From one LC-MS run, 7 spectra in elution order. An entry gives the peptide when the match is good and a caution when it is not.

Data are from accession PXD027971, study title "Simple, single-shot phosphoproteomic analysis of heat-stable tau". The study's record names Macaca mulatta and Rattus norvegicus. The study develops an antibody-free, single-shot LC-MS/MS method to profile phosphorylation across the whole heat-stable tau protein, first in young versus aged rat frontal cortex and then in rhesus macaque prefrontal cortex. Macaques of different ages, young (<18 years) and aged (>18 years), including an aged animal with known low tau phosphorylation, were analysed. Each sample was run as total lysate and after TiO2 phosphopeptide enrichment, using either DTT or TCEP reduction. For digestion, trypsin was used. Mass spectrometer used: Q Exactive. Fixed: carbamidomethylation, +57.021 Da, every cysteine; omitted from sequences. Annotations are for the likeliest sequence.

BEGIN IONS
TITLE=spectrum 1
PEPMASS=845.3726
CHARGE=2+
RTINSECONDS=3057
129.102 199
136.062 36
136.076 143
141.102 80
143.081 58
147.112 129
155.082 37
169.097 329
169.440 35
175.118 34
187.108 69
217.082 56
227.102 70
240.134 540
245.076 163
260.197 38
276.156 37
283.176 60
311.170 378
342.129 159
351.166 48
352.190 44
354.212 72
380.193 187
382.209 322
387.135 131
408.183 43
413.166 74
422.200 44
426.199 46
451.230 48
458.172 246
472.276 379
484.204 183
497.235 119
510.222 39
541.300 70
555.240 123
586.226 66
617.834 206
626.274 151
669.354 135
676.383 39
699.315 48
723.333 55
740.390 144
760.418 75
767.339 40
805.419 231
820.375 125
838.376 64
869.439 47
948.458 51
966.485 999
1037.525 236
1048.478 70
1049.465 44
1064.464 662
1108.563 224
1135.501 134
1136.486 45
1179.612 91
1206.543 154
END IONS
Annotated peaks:
ion	m/z
y1 +K	147.11
y2 +E	276.16
y4 +PV	472.28
y7 +GAS[+79.9663]	767.34
y8 +A	838.38
y10 +PE	1064.46
y11 +A	1135.50
y12 +A	1206.54
b2 +DE	245.08
b3 +P	342.13
b4 +A	413.17
b5 +A	484.20
b6 +A	555.24
b7 +A	626.27
b8 +P	723.33
y1-18	129.10
y5-98	541.30
y7-98	669.35
y8-98	740.39
y9-98	869.44
y10-98	966.49
y11-98	1037.53
y12-98	1108.56
y13-98	1179.61
a2	217.08
internal PA-28	141.10
internal AA	143.08
internal PA	169.10
internal EP	227.10
internal PAA	240.13
internal PAAA	311.17
internal PAAAA	382.21
internal PEAGA	426.20
Putative peptide: DEPAAAAPEAGAS[+79.9663]PVEK
Conf.: confident, 99%
Backbone bonds with an ion: 12 of 16 | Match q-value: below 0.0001 | Precursor neutral mass: 1688.731 Da | Stretches of unproven order: D1-E2, G11-S13, P14-V15

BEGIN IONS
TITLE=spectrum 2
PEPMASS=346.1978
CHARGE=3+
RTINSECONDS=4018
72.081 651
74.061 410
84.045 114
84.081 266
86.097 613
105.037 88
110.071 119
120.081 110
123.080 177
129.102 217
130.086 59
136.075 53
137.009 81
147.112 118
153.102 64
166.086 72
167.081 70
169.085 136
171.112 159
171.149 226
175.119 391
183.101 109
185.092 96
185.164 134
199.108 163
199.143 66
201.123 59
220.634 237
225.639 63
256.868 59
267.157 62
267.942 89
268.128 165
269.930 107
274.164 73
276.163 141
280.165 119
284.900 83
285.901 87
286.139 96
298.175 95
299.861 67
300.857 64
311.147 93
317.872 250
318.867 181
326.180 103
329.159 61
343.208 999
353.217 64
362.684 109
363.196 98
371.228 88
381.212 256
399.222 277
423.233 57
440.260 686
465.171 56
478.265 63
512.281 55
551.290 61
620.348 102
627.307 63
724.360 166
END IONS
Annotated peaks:
ion	m/z
y1 +R	175.12
y3 +PA	343.21
y4 +P	440.26
y4^2	220.63
y8^3	280.17
b2 +TP	199.11
b3 +S	286.14
b4 +L	399.22
y3-17	326.18
y4-17	423.23
y6-18	620.35
b3-18	268.13
b4-18	381.21
b5-18	478.27
a1	74.06
a2	171.11
a4	371.23
internal PS-18	167.08
internal PS	185.09
internal SL	201.12
internal PSL	298.18
Imm-L/I	86.10
Putative peptide: TPSLPTPPAR
Conf.: confident, 99%
Backbone bonds with an ion: 6 of 9 | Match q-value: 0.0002 | Precursor neutral mass: 1035.572 Da | Stretches of unproven order: T1-P2, P5-T6, P8-A9

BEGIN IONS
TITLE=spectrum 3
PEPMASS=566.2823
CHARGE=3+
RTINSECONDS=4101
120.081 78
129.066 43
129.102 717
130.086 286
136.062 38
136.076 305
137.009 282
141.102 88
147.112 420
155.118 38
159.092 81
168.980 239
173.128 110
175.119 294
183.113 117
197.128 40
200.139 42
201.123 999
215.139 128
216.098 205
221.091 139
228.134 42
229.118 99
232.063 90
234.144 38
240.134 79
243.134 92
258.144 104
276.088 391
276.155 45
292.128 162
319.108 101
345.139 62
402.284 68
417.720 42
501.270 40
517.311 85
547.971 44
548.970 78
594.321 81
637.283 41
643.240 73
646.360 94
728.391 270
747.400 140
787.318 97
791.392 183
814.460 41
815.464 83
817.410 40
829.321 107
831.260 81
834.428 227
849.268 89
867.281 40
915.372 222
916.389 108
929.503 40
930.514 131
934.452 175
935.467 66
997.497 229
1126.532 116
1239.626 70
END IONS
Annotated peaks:
ion	m/z
y1 +R	175.12
y3 +VK	402.28
y4 +D	517.31
y5 +E	646.36
y6 +T	747.40
y7 +S	834.43
y7^2	417.72
y8 +Y	997.50
y9 +E	1126.53
y10 +L	1239.63
b2 +LS	201.12
y7-17	817.41
b2-18	183.11
a2	173.13
internal SQE	345.14
Imm-Y	136.08
Putative peptide: LSQELEYSTEDVKR
Conf.: confident, 99%
Backbone bonds with an ion: 10 of 13 | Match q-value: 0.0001 | Precursor neutral mass: 1695.825 Da | Stretches of unproven order: L1-S2, Q3-E4, V12-K13

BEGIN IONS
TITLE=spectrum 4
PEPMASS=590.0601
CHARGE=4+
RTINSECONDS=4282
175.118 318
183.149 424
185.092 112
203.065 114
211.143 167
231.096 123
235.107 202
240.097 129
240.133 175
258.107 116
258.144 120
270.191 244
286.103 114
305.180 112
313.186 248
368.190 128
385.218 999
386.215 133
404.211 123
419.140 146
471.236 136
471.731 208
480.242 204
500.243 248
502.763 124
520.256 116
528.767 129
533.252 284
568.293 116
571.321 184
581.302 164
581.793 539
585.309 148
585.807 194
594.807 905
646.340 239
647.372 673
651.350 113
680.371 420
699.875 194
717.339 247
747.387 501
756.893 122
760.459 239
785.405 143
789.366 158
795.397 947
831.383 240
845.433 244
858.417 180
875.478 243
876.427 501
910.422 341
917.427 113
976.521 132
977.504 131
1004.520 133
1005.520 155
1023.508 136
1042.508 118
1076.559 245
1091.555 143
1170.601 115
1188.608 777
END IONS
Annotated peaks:
ion	m/z
y7	875.48
y8 +E	1004.52
y8^2	502.76
b9^2	585.31
y12-17^2	699.88
parent-17^4	585.81
y8 iso1	1005.52
Putative peptide: IWYYSTKVQLAELIDCLNK
Conf.: tentative, 60%
Precursor neutral mass: 2356.211 Da

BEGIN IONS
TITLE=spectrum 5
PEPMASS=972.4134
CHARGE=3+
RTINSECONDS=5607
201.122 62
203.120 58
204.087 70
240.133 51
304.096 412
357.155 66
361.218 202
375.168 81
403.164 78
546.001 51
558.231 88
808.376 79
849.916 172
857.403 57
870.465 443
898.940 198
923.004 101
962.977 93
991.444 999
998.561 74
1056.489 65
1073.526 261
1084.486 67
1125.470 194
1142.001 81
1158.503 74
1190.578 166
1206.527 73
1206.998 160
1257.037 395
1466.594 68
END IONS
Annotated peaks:
ion	m/z
y3 +SVR	361.22
y9	1125.47
y12 +PED	1466.59
y16^2	991.44
y18^2 +AD	1084.49
y19^2 +D	1142.00
y20^2 +E	1206.53
y21^2 +T	1257.04
b3 +GDM	304.10
b4 +V	403.16
a4	375.17
internal VT	201.12
Putative peptide: GDMVTEDADPYVRPEDENYENDSVR
Conf.: fairly confident, 90%
Backbone bonds with an ion: 9 of 24 | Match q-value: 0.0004 | Precursor neutral mass: 2914.218 Da | Stretches of unproven order: G1-M3, A8-D9, P10-R13, P14-D16, E17-D22, S23-R25

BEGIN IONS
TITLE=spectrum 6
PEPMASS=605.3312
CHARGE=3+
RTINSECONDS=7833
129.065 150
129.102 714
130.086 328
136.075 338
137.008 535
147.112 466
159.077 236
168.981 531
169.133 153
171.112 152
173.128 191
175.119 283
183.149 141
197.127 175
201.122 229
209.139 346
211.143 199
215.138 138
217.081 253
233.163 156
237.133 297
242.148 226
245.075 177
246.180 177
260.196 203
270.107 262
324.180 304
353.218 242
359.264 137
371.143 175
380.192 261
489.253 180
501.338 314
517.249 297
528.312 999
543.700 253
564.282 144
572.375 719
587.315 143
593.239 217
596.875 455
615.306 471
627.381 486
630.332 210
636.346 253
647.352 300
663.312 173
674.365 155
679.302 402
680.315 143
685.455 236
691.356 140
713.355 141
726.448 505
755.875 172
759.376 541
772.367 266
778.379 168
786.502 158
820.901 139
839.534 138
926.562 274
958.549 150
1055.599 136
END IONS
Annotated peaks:
ion	m/z
y1 +K	147.11
y2 +L	260.20
y5 +GLA	501.34
y6 +A	572.38
y7 +L	685.46
y8 +T	786.50
y10 +GD	958.55
y11 +P	1055.60
y11^2	528.31
b3 +LEH	380.19
b4 +H	517.25
b5 +L	630.33
b6 +E	759.38
y1-18	129.10
y1-17	130.09
a2	215.14
a4	489.25
internal LAG	242.15
internal PGD	270.11
Putative peptide: LEHHLEPGDTLAGLALK
Conf.: confident, 99%
Backbone bonds with an ion: 11 of 16 | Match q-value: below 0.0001 | Precursor neutral mass: 1812.972 Da | Stretches of unproven order: L1-H3, G8-D9, G13-A15

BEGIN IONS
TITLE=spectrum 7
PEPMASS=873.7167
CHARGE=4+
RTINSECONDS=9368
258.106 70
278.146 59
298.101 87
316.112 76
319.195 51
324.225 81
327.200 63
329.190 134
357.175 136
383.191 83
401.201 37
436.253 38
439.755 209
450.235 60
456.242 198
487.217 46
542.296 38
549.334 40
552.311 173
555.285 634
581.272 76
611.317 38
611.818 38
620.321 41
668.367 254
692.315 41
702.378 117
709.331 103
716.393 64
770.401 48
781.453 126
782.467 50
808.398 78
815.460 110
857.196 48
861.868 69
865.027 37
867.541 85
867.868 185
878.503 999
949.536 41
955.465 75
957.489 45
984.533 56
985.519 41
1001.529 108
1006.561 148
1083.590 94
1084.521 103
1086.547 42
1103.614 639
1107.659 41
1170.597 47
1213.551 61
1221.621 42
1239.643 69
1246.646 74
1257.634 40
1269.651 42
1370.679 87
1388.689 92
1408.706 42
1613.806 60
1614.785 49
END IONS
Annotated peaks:
ion	m/z
y3 +GPR	329.19
y5 +PE	555.29
y5^2	278.15
y6 +L	668.37
y7 +L	781.45
y8 +P	878.50
y8^2	439.76
y9 +A	949.54
y10 +G	1006.56
y11 +P	1103.61
y11^2	552.31
y14 +SSM	1408.71
b3 +VVQ	327.20
b4 +E	456.24
b6 +VF	702.38
b7 +L	815.46
b9 +GE	1001.53
internal QE	258.11
internal PLL	324.23
internal VQE	357.18
internal PGAPL	436.25
internal PGAPLL	549.33
Putative peptide: VVQEVFLGEPGPPGLSHQLVSSMPGAPLLPEGPR
Conf.: fairly confident, 90%
Backbone bonds with an ion: 14 of 33 | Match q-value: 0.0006 | Precursor neutral mass: 3490.838 Da | Stretches of unproven order: V1-Q3, V5-F6, G8-E9, P10-V20, S21-M23, P30-E31, G32-R34